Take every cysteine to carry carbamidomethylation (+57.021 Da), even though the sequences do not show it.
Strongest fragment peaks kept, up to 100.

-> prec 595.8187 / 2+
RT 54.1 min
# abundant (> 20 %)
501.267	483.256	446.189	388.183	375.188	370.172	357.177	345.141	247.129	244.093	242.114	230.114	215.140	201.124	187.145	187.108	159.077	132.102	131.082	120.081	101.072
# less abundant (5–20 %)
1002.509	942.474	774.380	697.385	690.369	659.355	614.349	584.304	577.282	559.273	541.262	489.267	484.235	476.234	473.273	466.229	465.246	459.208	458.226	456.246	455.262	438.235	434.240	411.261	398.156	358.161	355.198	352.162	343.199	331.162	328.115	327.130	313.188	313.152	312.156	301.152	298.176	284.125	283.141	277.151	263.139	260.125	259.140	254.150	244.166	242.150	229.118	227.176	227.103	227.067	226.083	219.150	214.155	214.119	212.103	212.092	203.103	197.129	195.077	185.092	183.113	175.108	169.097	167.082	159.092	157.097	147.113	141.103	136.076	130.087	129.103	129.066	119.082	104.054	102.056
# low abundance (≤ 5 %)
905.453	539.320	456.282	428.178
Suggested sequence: SATQILTTQDI
Match confidence: 99%
Lower-ranked matches: none in contention
Mods: none; Calculated mass: 1189.6190 Da; Mass error: +3.2 ppm; Share of listed intensity explained: 49%; Backbone bonds with an ion: 9 of 10; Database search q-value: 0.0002; Order not fixed by the main ion series: S1-A2
Annotated peaks: imm(Q) at 101.072, a2 at 131.082, y1 at 132.102, b2 at 159.077, y2-H2O at 229.118, b3-H2O at 242.114, y2 at 247.129, b3 at 260.125, internal-ATQ-H2O at 283.141, internal-ATQ at 301.152, internal-TTQ-H2O at 313.152, internal-TQD-H2O at 327.130, internal-TTQ at 331.162, internal-TQI at 343.199, internal-TQD at 345.141, y3-H2O at 357.177, y3-NH3 at 358.161, b4-H2O at 370.172, y3 at 375.188, b4 at 388.183, internal-TTQD at 446.189, internal-TQIL at 456.282, y4-H2O at 458.226, y4-NH3 at 459.208, a5 at 473.273, y4 at 476.234, b5-H2O at 483.256, b5-NH3 at 484.235, b5 at 501.267, y5-H2O at 559.273, y5 at 577.282, b6 at 614.349, y6 at 690.369, b7-H2O at 697.385

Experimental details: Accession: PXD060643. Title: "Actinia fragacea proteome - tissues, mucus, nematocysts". The sample was taken from Actinia fragacea. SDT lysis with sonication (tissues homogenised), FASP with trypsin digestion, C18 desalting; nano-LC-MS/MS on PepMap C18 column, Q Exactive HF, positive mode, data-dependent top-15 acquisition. The sample: extract: SDT buffer protein extract, trypsin digest. The sample was digested using trypsin. The measurements used Q Exactive HF as the mass spectrometer and HCD for fragmentation.